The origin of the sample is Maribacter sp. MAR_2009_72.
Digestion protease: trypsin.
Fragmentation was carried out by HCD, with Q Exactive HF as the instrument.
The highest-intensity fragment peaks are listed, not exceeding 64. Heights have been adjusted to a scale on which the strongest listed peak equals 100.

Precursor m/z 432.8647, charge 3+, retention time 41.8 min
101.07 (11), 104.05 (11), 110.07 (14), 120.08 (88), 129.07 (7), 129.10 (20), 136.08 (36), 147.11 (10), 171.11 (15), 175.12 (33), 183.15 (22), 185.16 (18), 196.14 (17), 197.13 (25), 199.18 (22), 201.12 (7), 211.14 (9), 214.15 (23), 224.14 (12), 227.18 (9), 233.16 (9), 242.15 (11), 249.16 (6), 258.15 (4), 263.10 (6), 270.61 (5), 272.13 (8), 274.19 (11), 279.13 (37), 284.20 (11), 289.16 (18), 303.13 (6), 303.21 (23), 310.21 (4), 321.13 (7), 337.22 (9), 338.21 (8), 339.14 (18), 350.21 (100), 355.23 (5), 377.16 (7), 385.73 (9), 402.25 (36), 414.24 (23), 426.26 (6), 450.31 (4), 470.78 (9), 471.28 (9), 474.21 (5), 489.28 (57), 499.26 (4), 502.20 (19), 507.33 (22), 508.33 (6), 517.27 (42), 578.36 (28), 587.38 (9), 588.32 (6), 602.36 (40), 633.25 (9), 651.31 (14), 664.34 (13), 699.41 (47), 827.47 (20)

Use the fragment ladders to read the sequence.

With a charge of 3+, the precursor at m/z 432.8647 amounts to 1295.572 Da as a neutral molecule.

The y series is read from the C-terminus and starts from water plus a proton (19.018):
y1 175.12: +156.10 = R
y2 289.16: +114.04 = N
y3 402.25: +113.09 = L/I
y4 517.27: +115.02 = D
y5 664.34: +147.07 = F
Between the last y ion and the whole peptide (MH+): 632.24 = a gap of unknown composition

b-ion ladder, read starting at the N-terminus, from a single proton (1.007):
b(n) 339.14: +338.13 = a gap of unknown composition
b(n) 502.20: +163.06 = Y
b(n) 633.25: +131.05 = M

The steps fix [gap 338.13]YMFDLNR, where a mass stands for residues that they leave open. L is written for L/I.

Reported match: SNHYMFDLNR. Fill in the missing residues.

The gap of 338.13 is SNH, calculated 338.134.
Whole peptide: calculated 1295.572 Da, measured 1295.572.

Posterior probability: 99%
Peak annotations:
104.05: imm(M)
110.07: imm(H)
120.08: imm(F)
136.08: imm(Y)
175.12: y1+
272.13: y2-NH3+
289.16: y2+
321.13: b3-H2O+
339.14: b3+
402.25: y3+
474.21: a4+
499.26: y4-H2O+
502.20: b4+
517.27: y4+
633.25: b5+
664.34: y5+